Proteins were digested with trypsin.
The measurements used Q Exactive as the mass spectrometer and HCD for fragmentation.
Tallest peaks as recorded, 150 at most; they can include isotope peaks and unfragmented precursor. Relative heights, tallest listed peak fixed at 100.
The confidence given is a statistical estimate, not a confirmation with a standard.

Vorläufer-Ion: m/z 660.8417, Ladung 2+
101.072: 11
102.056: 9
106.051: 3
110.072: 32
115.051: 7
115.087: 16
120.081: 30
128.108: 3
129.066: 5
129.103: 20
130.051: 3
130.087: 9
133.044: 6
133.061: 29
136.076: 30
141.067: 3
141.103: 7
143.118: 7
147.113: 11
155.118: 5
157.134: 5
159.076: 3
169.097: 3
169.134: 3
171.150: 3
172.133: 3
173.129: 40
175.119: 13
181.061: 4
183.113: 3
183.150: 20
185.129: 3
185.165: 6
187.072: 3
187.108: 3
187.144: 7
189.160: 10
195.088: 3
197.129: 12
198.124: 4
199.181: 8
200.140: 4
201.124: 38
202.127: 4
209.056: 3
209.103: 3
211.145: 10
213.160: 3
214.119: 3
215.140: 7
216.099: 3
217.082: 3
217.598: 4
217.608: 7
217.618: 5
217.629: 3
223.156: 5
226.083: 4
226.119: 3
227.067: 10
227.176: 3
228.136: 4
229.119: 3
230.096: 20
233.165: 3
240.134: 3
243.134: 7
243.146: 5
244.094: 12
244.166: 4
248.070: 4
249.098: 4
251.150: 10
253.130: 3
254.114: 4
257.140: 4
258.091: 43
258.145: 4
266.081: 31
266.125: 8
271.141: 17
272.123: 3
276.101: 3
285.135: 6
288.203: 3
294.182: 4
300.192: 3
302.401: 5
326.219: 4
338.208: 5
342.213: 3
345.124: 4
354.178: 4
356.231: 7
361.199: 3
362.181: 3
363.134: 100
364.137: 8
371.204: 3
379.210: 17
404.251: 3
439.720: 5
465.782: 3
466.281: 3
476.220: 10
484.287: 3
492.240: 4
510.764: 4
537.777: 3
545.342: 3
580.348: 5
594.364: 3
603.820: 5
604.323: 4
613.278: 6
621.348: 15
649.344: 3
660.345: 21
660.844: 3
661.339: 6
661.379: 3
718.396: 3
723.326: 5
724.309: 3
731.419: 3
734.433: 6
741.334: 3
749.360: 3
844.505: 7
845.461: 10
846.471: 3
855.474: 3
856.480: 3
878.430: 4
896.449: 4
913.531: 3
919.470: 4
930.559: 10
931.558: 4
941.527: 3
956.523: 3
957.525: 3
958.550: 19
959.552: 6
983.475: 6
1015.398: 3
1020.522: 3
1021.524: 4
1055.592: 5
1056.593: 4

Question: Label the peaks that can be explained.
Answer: y1 106.051; y2 266.081; y3 363.134; y4 476.220; y5 613.278; y6 741.334; y7 983.475; y7^2 492.240; b3 338.208; b4 580.348; b6 845.461; b7 958.550; b8 1055.592; y2-H2O 248.070; y3-H2O 345.124; y6-H2O 723.326; y6-NH3 724.309; b7-NH3 941.527; a2 197.129; a7 930.559; parent^2 660.844; int QHL 379.210; int LK[+114.0429]Q 484.287; int LK[+114.0429]QH 621.348; imm Q 101.072; imm H 110.072; imm C(cam) 133.044; y3 M+1 364.137; b6 M+1 846.471; a7 M+1 931.558; b7 M+1 959.552; b8 M+1 1056.593

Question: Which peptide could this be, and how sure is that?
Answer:
1) [-17.0265]-QILK[+114.0429]QHLPC[+57.0215]S: 99%

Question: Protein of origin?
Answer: DnaJ homolog subfamily B member 5 (DNAJB5, O75953), residues 339 to 348.